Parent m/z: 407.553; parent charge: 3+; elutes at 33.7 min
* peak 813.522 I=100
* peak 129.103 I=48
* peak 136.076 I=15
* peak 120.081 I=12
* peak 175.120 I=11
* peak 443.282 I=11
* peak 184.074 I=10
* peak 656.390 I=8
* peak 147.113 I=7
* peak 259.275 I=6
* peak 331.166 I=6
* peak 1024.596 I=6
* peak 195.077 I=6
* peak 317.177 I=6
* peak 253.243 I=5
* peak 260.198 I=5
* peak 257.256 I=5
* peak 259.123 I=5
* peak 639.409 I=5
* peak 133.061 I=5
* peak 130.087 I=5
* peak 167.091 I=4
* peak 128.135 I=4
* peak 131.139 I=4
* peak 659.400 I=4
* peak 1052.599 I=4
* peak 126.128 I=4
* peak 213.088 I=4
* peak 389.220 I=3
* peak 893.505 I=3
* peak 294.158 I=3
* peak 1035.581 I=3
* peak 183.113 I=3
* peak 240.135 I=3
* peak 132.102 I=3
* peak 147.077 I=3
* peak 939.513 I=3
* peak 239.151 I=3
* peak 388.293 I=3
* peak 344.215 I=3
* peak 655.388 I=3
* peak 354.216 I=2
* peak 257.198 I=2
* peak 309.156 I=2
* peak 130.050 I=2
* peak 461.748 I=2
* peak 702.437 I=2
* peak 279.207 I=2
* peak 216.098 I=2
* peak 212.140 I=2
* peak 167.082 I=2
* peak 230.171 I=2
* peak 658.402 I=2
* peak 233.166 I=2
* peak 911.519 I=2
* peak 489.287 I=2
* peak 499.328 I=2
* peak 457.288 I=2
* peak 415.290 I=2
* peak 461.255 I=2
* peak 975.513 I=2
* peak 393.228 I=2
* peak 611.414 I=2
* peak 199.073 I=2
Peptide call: NEM(ox)KWQKKI - 90%
PTMs: oxidation on M3; Theoretical neutral mass: 1219.6383 Da; Cleavages seen: 5 of 8; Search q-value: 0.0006; Protein's organism: Homo sapiens; Observed mass: 1219.637 Da
Ion assignments:
ion	m/z
y2	260.198
y1	132.102
y3	388.293
y5	702.437
a2	216.098
y7^2+	489.287
y4-17	499.328
y7-64^2+	457.288

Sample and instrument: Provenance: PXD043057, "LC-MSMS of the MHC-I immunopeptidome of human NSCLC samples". Sampled organism(s): Homo sapiens. Sample details: material: lung tumor tissue; clinical group: non-small cell lung carcinoma; extract: MHC class I immunoprecipitation (W6/32), eluted peptides. A protease was not used on the sample before the peptides were measured. Note that the instrument was orbitrap.